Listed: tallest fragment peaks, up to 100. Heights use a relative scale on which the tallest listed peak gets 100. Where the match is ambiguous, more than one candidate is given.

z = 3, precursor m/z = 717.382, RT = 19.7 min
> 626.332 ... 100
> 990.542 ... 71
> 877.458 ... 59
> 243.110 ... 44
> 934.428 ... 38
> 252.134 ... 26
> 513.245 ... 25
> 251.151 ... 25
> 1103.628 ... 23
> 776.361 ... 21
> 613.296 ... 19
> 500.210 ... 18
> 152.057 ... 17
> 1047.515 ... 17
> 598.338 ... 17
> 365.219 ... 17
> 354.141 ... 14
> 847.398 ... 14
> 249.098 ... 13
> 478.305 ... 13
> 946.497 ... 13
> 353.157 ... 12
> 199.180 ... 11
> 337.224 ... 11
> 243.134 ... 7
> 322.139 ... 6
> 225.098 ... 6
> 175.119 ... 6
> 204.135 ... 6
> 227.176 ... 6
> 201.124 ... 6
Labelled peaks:
y2 +HS: 243.11
y4 +EQ: 500.21
y5 +L: 613.30
y6 +Y: 776.36
y7 +A: 847.40
y8 +S: 934.43
y9 +L: 1047.52
b2 +HL: 251.15
b4 +DF: 513.25
b5 +L: 626.33
b8 +PPG: 877.46
b9 +L: 990.54
b10 +L: 1103.63
y2-H2O: 225.10
y3-H2O: 353.16
y3-NH3: 354.14
a5: 598.34
int. LL-CO: 199.18
int. LS: 201.12
int. LL: 227.18
int. LE: 243.13
int. PPG: 252.13
int. SAY: 322.14
int. LPPG: 365.22
int. PPGLL: 478.31
Peptide call: HLDFLPPGLLLSAYLEQHS (99%)
Backbone bonds with an ion: 12 of 18 | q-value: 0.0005 | Source protein: R3H domain-containing protein 4 (R3HDM4, Q96D70) | Precursor neutral mass: 2149.124 Da | Residues the ladder does not order: H1-L2, D3-F4, P6-G8, E16-Q17, H18-S19

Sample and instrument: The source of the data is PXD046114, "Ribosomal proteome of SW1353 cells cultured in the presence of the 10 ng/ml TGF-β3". The sample analysed here came from Homo sapiens. The study asks whether prolonged TGF-beta stimulation changes ribosome composition in a chondrocytic cell line. SW1353 cells were cultured for 3 days with or without 10 ng/ml TGF-beta, ribosomes were isolated from cytoplasmic fractions over a sucrose cushion, and their proteome was compared by label-free LC-MS/MS (3 control and 3 treated samples). Recorded for this sample: strain: SW1353; material: isolated ribosomes (cytoplasmic fraction); treatment: TGF-beta3; dose: 10 ng/ml; time: 3 days; medium: DMEM high glucose with 10% fetal calf serum; extract: sucrose cushion ribosome pellet. Digestion was done with trypsin. The peptides were measured on Q Exactive HF.